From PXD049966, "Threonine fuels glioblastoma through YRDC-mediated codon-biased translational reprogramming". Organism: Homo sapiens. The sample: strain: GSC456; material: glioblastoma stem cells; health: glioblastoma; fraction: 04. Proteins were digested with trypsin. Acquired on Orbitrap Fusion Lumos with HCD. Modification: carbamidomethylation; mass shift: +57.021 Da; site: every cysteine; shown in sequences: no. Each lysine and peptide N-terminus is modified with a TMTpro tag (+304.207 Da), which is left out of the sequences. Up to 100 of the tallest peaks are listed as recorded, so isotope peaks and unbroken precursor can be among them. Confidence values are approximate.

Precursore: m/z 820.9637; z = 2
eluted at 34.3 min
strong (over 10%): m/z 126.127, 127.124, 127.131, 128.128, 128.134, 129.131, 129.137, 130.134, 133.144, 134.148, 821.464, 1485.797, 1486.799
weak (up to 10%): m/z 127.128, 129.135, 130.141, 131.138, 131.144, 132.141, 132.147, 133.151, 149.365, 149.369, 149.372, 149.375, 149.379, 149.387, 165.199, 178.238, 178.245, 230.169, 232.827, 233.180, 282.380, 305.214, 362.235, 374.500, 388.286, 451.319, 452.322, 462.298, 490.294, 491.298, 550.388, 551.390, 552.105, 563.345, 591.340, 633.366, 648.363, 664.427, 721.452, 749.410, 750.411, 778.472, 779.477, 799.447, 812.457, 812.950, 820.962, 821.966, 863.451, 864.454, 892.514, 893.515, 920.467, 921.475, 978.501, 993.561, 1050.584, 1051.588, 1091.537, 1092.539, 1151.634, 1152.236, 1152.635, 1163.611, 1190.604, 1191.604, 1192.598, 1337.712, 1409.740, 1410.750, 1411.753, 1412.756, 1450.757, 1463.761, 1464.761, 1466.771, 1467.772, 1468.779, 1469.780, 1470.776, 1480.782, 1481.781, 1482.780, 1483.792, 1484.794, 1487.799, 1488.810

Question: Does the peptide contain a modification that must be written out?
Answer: No modification to report.

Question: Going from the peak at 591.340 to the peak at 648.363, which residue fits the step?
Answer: It works out to 57.023, which fits glycine (G) (residue mass 57.021).

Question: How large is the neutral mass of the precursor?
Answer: The neutral mass is 1639.913 Da, from (m/z − 1.00728) × 2.

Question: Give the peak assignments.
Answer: 451.319 = y1 +K, 550.388 = y2 +V, 664.427 = y3 +N, 721.452 = y4 +G, 778.472 = y5 +G, 892.514 = y6 +N, 993.561 = y7 +T, 1050.584 = y8 +G, 1151.634 = y9 +T, 362.235 = b1 +G, 490.294 = b2 +Q, 591.340 = b3 +T, 648.363 = b4 +G, 749.410 = b5 +T, 863.451 = b6 +N, 920.467 = b7 +G, 1091.537 = b9 +GN, 1190.604 = b10 +V, 462.298 = a2, 563.345 = a3, 820.962 = parent^2, 305.214 = tag ion, 126.127 = tag reporter, 127.124 = tag reporter, 127.128 = tag reporter, 127.131 = tag reporter, 128.128 = tag reporter, 128.134 = tag reporter, 129.131 = tag reporter, 129.135 = tag reporter, 129.137 = tag reporter, 130.134 = tag reporter, 130.141 = tag reporter, 131.138 = tag reporter, 131.144 = tag reporter, 132.141 = tag reporter, 132.147 = tag reporter, 133.144 = tag reporter, 133.151 = tag reporter, 134.148 = tag reporter, 452.322 = y1 M+1, 491.298 = b2 M+1, 551.390 = y2 M+1, 750.411 = b5 M+1, 779.477 = y5 M+1, 864.454 = b6 M+1, 921.475 = b7 M+1

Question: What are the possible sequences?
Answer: GQTGTNGGNVK (prob. 0.99)

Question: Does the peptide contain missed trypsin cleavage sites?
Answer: No missed cleavages.

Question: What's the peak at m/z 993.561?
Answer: At m/z 993.561: y7, corresponding to the last 7 residues (TNGGNVK), charge 1+.

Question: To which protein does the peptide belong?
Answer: Glucocorticoid receptor (NR3C1, P04150), residues 172 to 182.

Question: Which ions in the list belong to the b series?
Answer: b1, b2, b3, b4, b5, b6, b7, b9 and b10.